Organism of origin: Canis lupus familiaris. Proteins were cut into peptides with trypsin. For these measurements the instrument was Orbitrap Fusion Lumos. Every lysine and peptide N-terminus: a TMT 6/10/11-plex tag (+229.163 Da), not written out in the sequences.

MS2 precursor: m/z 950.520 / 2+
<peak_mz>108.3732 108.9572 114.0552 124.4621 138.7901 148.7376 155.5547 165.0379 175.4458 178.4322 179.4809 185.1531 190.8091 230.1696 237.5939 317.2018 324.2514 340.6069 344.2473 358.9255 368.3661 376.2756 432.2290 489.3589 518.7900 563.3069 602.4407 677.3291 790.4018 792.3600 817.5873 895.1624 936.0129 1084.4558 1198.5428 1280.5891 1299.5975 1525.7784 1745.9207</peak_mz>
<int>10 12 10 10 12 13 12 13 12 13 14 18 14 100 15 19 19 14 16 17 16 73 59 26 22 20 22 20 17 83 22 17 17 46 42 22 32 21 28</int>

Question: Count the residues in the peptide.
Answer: Number of residues: 13.

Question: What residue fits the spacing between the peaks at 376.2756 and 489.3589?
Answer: Between the peaks lies a gap of 113.0833, matching leucine or isoleucine (L/I), for which the residue mass is 113.0841.

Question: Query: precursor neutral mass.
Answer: Neutral mass = 2 × (m/z − 1.00728) = 1899.025 Da.

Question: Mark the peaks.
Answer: 376.2756: y1, 489.3589: y2, 602.4407: y3, 317.2018: b1, 432.2290: b2, 677.3291: b5, 792.3600: b6, 1084.4558: b8, 1280.5891: b10-H2O, 230.1696: intact tag

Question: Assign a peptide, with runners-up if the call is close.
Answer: SDTSGDYELTLLK - high, 99%